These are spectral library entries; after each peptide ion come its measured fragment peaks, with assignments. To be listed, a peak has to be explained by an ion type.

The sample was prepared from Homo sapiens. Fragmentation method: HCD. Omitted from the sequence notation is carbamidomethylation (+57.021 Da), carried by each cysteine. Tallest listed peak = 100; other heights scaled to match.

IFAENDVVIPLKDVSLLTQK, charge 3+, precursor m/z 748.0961
120.081 64 imm. F
129.103 11 y1-H2O+
147.114 5 y1+
173.093 4 AE-CO internal
191.120 7 FA-CO internal
199.146 3 VV internal
201.089 4 AE internal
219.114 10 FA internal
233.166 100 a2+
258.149 5 y2-NH3+
261.161 55 b2+
275.174 6 y2+
329.147 9 NDV internal
332.199 14 b3+
376.221 12 y3+
428.217 13 NDVV internal
430.162 8 AEND internal
458.191 4 ENDV internal
461.243 4 b4+
489.309 5 y4+
557.266 4 b5-H2O+
621.380 29 y11++
677.919 11 y12++
689.421 7 y6+
690.321 4 b6+
727.460 6 y13++
776.997 8 y14++
788.495 4 y7+
834.503 12 y15++
891.530 25 y16++
903.518 6 y8+
956.047 22 y17++
983.068 6 y18-NH3++
991.567 84 y18++
1031.623 10 y9+
1065.102 37 y19++
1241.751 92 y11+
1354.837 21 y12+
1453.895 16 y13+
How sure: 99%

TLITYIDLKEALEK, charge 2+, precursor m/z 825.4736
129.103 9 y1-H2O+
130.088 6 y1-NH3+
136.077 8 imm. Y
147.114 11 y1+
187.146 62 a2+
197.130 6 b2-H2O+
215.141 100 b2+
237.125 8 TY-CO internal
258.148 8 y2-H2O+
265.121 8 TY internal
276.158 8 y2+
310.215 5 b3-H2O+
328.226 18 b3+
389.242 4 y3+
411.264 14 b4-H2O+
429.275 13 b4+
460.280 10 y4+
493.236 5 TYID internal
571.316 6 y5-H2O+
574.328 12 b5-H2O+
589.324 12 y5+
611.347 11 y10++
661.869 27 y11++
717.423 12 y6+
718.412 41 y12++
816.475 5 prec-H2O++
830.504 18 y7+
945.532 39 y8+
1058.614 47 y9+
1221.684 34 y10+
1304.715 4 y11-H2O+
1322.731 59 y11+
1435.814 21 y12+
How sure: 99%

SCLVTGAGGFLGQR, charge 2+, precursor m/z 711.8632
120.081 2 imm. F
133.043 2 imm. C(cam)
158.093 1 y1-NH3+
175.119 11 y1+
185.165 5 LV-CO internal
201.124 4 VT internal
213.160 3 LV internal
220.075 8 a2+
246.127 4 CL-CO internal
248.070 77 b2+
274.122 4 CL internal
286.151 2 y2-NH3+
296.197 1 LVT-H2O internal
303.178 2 y2+
314.208 2 LVT internal
333.158 2 a3+
343.144 2 b3-H2O+
343.173 4 y3-NH3+
360.199 8 y3+
361.154 51 b3+
373.191 3 CLV internal
432.227 4 a4+
456.257 3 y4-NH3+
460.223 4 b4+
473.283 5 y4+
561.270 2 b5+
620.353 3 y5+
677.374 8 y6+
717.366 1 y7-NH3+
734.395 31 y7+
805.432 14 y8+
845.430 3 y9-NH3+
862.454 57 y9+
945.491 4 y10-H2O+
946.479 4 y10-NH3+
963.501 100 y10+
1044.562 3 y11-H2O+
1062.570 43 y11+
1157.646 1 y12-H2O+
1175.655 16 y12+
How sure: 99%